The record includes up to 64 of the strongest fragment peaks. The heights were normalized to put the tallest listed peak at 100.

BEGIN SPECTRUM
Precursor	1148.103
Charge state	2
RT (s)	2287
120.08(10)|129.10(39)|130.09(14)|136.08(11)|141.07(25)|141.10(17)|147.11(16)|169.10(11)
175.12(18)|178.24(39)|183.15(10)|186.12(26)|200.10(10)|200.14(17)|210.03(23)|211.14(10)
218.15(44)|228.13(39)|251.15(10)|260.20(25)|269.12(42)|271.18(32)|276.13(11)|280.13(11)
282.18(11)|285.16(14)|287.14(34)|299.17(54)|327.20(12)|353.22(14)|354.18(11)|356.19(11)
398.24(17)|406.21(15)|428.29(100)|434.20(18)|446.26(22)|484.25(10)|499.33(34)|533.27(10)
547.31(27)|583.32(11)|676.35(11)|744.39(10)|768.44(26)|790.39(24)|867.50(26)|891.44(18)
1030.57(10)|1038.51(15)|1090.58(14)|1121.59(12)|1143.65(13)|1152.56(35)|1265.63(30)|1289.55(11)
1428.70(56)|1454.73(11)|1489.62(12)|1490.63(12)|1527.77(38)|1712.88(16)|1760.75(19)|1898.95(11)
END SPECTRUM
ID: VAGAVGQK[+57.0215]VYLNFTNETGEIK, strong, 90%
Modified residues: carbamidomethylation on K8
Formula: C102H163N27O33
Calculated monoisotopic mass: 2294.1907 Da
Share of listed intensity explained: 50%
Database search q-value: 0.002
Residues the ladder does not order: V1-G3, G6-Q7, G18-E19
Ions assigned:
147.11,y1
260.20,y2
446.26,y4
547.31,y5
676.35,y6
790.39,y7
891.44,y8
1038.51,y9
1152.56,y10
1265.63,y11
1428.70,y12
1527.77,y13
1712.88,y14
228.13,b3
299.17,b4
398.24,b5
583.32,b7
768.44,b8
867.50,b9
1030.57,b10
1143.65,b11
129.10,y1-H2O
130.09,y1-NH3
200.14,a3
271.18,a4
200.10,internal AGA
285.16,internal VGQ
356.19,internal AVGQ
120.08,F immonium
136.08,Y immonium

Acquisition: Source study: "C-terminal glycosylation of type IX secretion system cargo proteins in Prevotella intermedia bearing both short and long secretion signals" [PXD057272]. Species of origin: Prevotella intermedia ATCC 25611 = DSM 20706. Experimental condition: strain: ATCC 25611; medium: brain-heart infusion and tryptic soy broth with hemin, vitamin K and cysteine; time: 24 h growth. Proteins were cut into peptides with trypsin. The spectra were recorded on Orbitrap Fusion Lumos.